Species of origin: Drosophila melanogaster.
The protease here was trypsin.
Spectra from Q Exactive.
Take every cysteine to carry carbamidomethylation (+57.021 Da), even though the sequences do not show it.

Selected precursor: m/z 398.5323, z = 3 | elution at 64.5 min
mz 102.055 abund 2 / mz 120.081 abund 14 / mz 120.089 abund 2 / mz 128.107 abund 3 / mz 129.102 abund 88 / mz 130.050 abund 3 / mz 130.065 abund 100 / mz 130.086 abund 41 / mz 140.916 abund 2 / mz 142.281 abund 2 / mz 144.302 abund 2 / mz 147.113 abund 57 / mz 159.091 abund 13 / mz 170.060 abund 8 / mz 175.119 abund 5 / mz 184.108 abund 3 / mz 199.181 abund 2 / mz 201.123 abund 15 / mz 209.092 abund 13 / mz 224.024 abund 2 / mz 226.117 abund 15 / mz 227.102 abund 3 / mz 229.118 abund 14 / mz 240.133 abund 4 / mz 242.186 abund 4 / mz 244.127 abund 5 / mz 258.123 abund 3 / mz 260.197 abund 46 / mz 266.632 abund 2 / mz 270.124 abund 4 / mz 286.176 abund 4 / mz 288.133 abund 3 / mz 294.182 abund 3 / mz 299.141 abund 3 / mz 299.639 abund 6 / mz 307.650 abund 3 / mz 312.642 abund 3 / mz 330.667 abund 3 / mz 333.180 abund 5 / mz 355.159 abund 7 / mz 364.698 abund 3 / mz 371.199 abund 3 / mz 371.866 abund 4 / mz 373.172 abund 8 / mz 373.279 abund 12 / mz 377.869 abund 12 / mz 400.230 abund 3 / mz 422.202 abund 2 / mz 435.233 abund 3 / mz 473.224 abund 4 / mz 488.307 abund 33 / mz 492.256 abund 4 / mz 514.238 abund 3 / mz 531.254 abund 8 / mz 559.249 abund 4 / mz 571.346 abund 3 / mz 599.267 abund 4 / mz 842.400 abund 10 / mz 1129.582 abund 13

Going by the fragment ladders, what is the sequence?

The precursor, m/z 398.5323 with charge state 3+, has neutral mass 1192.575 Da.

From a start of water plus a proton (19.018), the y ions read from the C-terminal end:
y1 147.113: +128.095 = K
y2 260.197: +113.084 = L/I
y3 373.279: +113.082 = L/I
y4 488.307: +115.028 = D
Intact peptide (MH+) less the final y ion: 705.28 = a gap, not read here

b-ion series, N-terminus onward, starting at 1.007 (a proton):
b2 244.127: +243.120 = a gap that fits D + K, or G + W, or R + S (order open)
b3 373.172: +129.045 = E
b4 559.249: +186.077 = W

b 559.249 plus y 488.307 differs from the neutral mass plus two protons by 147.03 = M(+15.99)

Result: {243.120}EWM(ox)DLLK, incomplete where a mass is shown. I and L are not distinguished.

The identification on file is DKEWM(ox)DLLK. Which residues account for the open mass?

DK accounts for the 243.120 gap (calc. 243.122).
Its calculated mass is 1192.580 Da, and the precursor gives 1192.575.

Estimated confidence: high, 99%
Marked peaks: 129.102: y1-H2O, 147.113: y1, 260.197: y2, 130.086: y1-NH3, 488.307: y4, 226.117: b2-H2O, 159.091: imm. W, 373.279: y3, 373.172: b3, 531.254: a4, 355.159: b3-H2O, 244.127: b2, 559.249: b4, 242.186: y2-H2O, 571.346: y5-CH4SO, 227.102: b2-NH3, 102.055: imm. E